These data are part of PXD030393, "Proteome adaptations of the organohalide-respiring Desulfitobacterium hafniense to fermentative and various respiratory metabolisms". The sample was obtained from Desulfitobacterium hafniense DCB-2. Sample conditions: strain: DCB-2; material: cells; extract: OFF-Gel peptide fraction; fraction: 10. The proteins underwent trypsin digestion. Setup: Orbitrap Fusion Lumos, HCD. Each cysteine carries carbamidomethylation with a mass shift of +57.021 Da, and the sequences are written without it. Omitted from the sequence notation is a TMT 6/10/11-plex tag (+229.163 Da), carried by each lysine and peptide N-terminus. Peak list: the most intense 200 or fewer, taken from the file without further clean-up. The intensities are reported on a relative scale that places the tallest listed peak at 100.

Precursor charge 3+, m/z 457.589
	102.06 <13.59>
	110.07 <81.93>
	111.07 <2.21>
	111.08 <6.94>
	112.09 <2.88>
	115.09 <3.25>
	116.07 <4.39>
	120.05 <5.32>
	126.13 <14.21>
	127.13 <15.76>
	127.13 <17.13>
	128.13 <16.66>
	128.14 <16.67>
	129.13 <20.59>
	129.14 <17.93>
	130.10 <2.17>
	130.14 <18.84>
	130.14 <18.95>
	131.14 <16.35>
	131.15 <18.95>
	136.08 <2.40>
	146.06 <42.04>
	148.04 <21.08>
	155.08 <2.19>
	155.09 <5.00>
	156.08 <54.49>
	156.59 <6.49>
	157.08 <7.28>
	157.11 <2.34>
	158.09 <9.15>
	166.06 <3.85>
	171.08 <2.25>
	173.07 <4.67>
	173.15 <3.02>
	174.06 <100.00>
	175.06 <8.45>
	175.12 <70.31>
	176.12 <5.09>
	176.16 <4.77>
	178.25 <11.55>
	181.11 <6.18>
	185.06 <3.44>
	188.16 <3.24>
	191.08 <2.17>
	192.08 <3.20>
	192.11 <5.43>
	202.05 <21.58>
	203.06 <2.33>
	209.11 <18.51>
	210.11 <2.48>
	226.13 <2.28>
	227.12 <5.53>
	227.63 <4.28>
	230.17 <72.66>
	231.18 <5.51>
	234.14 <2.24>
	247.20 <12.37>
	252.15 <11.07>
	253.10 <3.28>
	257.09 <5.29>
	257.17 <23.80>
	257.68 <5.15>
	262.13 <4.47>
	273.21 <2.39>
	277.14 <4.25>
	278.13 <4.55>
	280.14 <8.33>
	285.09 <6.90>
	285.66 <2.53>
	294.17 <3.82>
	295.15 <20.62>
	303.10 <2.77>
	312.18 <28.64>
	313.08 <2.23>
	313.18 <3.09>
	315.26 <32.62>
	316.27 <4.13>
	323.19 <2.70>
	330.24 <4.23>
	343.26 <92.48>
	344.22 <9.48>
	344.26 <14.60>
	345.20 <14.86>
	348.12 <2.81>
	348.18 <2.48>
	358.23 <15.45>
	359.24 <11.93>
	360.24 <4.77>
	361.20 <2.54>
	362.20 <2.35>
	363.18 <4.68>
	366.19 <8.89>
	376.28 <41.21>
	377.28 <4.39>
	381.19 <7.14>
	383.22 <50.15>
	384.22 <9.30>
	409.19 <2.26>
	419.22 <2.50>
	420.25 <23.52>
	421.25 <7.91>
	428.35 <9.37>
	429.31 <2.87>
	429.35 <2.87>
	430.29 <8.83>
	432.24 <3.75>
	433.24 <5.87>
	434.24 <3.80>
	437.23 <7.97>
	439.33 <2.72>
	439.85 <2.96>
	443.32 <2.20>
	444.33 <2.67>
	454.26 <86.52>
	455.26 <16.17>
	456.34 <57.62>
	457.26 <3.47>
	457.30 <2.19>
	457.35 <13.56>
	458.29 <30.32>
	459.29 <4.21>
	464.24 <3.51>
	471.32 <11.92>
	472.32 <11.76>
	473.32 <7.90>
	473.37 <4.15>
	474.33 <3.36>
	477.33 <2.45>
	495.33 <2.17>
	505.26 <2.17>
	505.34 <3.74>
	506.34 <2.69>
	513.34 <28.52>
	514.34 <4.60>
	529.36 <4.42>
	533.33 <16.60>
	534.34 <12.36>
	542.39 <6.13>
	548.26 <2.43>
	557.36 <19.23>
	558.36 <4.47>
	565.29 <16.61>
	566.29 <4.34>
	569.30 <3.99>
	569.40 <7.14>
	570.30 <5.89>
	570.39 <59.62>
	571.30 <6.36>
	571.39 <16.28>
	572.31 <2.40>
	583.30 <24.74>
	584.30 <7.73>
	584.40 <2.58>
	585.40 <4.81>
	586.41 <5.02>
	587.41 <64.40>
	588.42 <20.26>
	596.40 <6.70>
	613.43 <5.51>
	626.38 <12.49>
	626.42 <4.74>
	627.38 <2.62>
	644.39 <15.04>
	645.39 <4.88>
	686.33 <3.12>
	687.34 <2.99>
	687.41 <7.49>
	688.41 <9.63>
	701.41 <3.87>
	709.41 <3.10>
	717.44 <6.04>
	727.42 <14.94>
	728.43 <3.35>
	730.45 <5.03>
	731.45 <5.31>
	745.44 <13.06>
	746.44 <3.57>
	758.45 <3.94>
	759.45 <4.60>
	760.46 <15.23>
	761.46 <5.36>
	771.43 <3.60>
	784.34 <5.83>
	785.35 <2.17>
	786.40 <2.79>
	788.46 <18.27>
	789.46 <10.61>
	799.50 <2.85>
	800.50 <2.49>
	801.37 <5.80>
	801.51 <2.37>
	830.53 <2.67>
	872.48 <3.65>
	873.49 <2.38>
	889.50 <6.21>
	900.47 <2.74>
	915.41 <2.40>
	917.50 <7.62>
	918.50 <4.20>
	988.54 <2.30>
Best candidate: LLNW[Dioxidation]EAAHR
Confidence: fairly high
Modifications: dioxidation on W4
Molecular formula: C58[13C]4H96N17[15N]O17
Share of listed intensity explained: 49%
Backbone bonds with an ion: 8 of 8
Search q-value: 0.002
Observed mass: 1369.745 Da
Peak identities: 102.06: Imm-E; 110.07: Imm-H; 111.08: Imm-H isotope; 112.09: Imm-R-NH3; 126.13: reporter; 127.13: reporter; 127.13: reporter; 128.13: reporter; 128.14: reporter; 129.13: reporter; 129.14: reporter; 130.14: reporter; 130.14: reporter; 131.14: reporter; 131.15: reporter; 156.59: y2++; 157.11: y1-H2O+; 158.09: y1-NH3+; 175.12: y1+; 176.12: y1+ isotope; 181.11: internal-AH-CO; 192.11: y3++; 209.11: internal-AH; 210.11: internal-AH isotope; 227.63: y4++; 230.17: intact tag; 231.18: intact tag isotope; 280.14: internal-AAH; 294.17: y2-H2O+; 295.15: y2-NH3+; 312.18: y2+; 313.18: y2+ isotope; 315.26: a1+; 316.27: a1+ isotope; 343.26: b1+; 344.26: b1+ isotope; 348.12: internal-W[Dioxidation]E; 366.19: y3-NH3+; 383.22: y3+; 384.22: y3+ isotope; 409.19: internal-EAAH; 428.35: a2+; 429.35: a2+ isotope; 437.23: y4-NH3+; 454.26: y4+; 455.26: y4+ isotope; 542.39: a3+; 565.29: y5-H2O+; 566.29: y5-H2O+ isotope; 570.39: b3+; 571.39: b3+ isotope; 583.30: y5+; 584.30: y5+ isotope; 760.46: a4+; 761.46: a4+ isotope; 771.43: b4-NH3+; 784.34: y6-NH3+; 785.35: y6-NH3+ isotope; 788.46: b4+; 789.46: b4+ isotope; 801.37: y6+; 889.50: a5+; 900.47: b5-NH3+; 915.41: y7+; 917.50: b5+; 918.50: b5+ isotope; 988.54: b6+